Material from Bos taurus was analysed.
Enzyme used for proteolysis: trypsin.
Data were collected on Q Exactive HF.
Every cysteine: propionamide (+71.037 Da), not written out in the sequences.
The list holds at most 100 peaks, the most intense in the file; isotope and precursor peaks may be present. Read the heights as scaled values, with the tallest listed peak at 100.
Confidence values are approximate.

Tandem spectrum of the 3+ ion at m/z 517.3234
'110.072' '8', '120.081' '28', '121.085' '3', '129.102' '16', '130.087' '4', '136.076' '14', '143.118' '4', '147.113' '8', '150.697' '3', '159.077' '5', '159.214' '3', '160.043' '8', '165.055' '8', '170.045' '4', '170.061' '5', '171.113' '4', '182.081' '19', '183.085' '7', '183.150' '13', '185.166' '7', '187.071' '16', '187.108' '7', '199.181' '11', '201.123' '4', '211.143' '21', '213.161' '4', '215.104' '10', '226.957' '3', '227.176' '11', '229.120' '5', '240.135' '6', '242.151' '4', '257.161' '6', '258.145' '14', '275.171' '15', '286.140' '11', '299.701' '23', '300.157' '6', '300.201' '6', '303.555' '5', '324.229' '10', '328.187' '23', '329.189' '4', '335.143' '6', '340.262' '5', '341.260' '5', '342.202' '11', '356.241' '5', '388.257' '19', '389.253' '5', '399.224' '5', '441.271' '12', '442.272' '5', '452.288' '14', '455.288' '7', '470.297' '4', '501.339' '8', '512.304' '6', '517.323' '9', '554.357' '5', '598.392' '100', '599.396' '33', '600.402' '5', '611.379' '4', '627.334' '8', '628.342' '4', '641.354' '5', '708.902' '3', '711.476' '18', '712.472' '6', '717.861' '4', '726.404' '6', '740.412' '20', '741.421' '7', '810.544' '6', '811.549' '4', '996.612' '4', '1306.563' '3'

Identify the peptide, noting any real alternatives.
- VDILLGEVLPLLQK: confident

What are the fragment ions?
y1 at 147.113, y2 at 275.171, y3 at 388.257, y4 at 501.339, y5 at 598.392, y5^2+ at 299.701, y6 at 711.476, y6^2+ at 356.241, y7 at 810.544, y8^2+ at 470.297, y9 at 996.612, b2 at 215.104, b3 at 328.187, b4 at 441.271, b5 at 554.357, b6 at 611.379, b7 at 740.412, y1-18 at 129.102, y1-17 at 130.087, y2-18 at 257.161, y2-17 at 258.145, a2 at 187.108, p^3+ at 517.323, int. LG-28 at 143.118, int. GE-28 at 159.077, int. LG at 171.113, int. LP-28 at 183.150, int. VL-28 at 185.166, int. GE at 187.071, int. IL-28 at 199.181, int. DI-28 at 201.123, int. LP at 211.143, int. VL at 213.161, int. IL at 227.176, int. DI at 229.120, int. LQ at 242.151, int. GEV at 286.140, int. LGE at 300.157, int. LPL at 324.229, int. ILL at 340.262, int. DIL at 342.202, int. LGEV at 399.224, int. PLLQ at 452.288, int. DILL at 455.288, y5^2+ isotope at 300.201, b3 isotope at 329.189, b4 isotope at 442.272, y5 isotope at 599.396, y5 2nd isotope at 600.402, b7 isotope at 741.421, y7 isotope at 811.549

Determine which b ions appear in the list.
b2, b3, b4, b5, b6 and b7.